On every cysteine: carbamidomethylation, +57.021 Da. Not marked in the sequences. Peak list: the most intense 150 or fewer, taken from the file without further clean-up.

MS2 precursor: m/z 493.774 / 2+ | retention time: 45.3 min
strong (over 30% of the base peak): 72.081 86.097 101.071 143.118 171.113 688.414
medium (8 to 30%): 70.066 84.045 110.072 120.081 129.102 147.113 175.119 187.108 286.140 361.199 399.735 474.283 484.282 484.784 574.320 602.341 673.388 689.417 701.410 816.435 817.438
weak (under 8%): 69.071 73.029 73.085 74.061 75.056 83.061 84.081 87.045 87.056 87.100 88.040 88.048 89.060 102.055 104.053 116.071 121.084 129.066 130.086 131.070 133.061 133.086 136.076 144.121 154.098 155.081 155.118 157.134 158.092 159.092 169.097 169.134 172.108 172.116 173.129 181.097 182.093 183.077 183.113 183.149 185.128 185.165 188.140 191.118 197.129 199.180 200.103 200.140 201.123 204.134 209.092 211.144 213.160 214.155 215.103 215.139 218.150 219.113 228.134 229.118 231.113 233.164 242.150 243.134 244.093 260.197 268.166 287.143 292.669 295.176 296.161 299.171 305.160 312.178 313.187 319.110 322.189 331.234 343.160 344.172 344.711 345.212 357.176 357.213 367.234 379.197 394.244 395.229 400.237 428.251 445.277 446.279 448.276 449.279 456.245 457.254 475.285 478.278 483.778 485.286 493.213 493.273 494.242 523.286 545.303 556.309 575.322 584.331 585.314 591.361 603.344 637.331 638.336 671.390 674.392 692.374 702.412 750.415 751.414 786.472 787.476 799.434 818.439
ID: GIDVQIWR
Confidence: 99%
PTMs: none; Calculated monoisotopic mass: 985.5345 Da; Bonds covered: 6 of 7; Neutral mass: 985.533 Da; Order not fixed by the main ion series: G1-I2
Matched peaks: 143.118 (a_2), 86.097 (imm L/I), 72.081 (imm V), 101.071 (imm Q), 171.113 (b_2), 816.435 (y_6), 602.341 (y_4), 286.140 (b_3), 84.045 (imm Q-NH3), 175.119 (y_1), 701.410 (y_5), 187.108 (int(DV-CO)), 474.283 (y_3), 817.438 (y_6 isotope), 361.199 (y_2), 343.160 (int(DVQ)), 87.100 (imm L/I isotope), 603.344 (y_4 isotope), 144.121 (a_2 isotope), 215.103 (int(DV)), 456.245 (int(IDVQ)), 229.118 (int(ID)), 344.172 (y_2-NH3), 228.134 (int(VQ)), 585.314 (y_4-NH3), 201.123 (int(ID-CO)), 702.412 (y_5 isotope), 200.140 (int(VQ-CO)), 287.143 (b_3 isotope), 584.331 (y_4-H2O), 475.285 (y_3 isotope), 88.040 (imm D), 172.116 (b_2 isotope), 73.085 (imm V isotope), 818.439 (y_6 2nd isotope), 242.150 (int(QI)), 158.092 (y_1-NH3), 214.155 (int(QI-CO)), 457.254 (y_3-NH3), 159.092 (imm W)

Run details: Organism of origin: Cupriavidus necator H16. Sample details: strain: H16 (DSM 428); genome: GCA_000009285.2; material: whole cells; setting: chemostat steady state; medium: minimal medium, ammonium limitation (fructose carbon source); dilution rate: 0.25 per hour. Protein digestion was performed with trypsin. Spectra were recorded on Q Exactive HF using HCD fragmentation.